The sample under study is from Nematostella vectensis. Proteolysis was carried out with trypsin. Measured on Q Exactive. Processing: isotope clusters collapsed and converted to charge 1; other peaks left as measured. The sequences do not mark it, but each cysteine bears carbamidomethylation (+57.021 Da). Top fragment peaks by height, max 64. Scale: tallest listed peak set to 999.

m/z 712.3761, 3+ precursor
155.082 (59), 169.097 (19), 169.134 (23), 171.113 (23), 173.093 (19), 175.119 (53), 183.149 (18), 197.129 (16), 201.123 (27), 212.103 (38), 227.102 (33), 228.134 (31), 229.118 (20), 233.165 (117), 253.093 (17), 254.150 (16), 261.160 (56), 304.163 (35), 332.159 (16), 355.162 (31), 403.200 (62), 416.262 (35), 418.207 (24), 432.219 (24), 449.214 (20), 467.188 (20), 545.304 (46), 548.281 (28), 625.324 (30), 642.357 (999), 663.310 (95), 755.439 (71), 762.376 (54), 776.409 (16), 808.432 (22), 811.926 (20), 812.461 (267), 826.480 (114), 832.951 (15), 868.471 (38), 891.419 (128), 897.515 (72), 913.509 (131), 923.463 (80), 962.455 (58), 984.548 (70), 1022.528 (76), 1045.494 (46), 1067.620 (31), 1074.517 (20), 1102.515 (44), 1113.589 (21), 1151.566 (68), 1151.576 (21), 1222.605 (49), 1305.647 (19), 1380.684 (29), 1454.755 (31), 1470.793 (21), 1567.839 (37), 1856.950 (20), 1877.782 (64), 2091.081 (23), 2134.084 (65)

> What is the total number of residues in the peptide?
Length: 19 residues.

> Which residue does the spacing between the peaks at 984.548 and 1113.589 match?
The two peaks differ by 129.041; this matches glutamate (E), residue mass 129.043.

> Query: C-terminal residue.
Arginine, i.e. R.

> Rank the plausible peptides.
* LFPVHDVDVEATGLPEQIR (0.99)

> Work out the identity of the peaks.
internal-AT-18 = 155.082, internal-PV-28 = 169.134, internal-GL = 171.113, internal-AT = 173.093, y1 = 175.119, internal-PV = 197.129, internal-VE-28 = 201.123, internal-PE = 227.102, internal-VE = 229.118, a2 = 233.165, internal-HD = 253.093, b2 = 261.160, internal-PEQ = 355.162, y3 = 416.262, internal-PVHD = 449.214, internal-HDVD = 467.188, y4 = 545.304, internal-PVHDV = 548.281, y5-17 = 625.324, y5 = 642.357, internal-PVHDVD = 663.310, y6 = 755.439, b7 = 808.432, y7 = 812.461, y8 = 913.509, b8 = 923.463, y9 = 984.548, b9 = 1022.528, y10 = 1113.589, b10 = 1151.576, b11 = 1222.605, b12-18 = 1305.647, b13 = 1380.684, y17-18 = 1856.950

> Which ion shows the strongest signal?
m/z 642.357 is assigned as y5, that is, the last 5 residues (PEQIR), charge 1+.

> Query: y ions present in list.
y1, y3, y4, y5, y6, y7, y8, y9 and y10.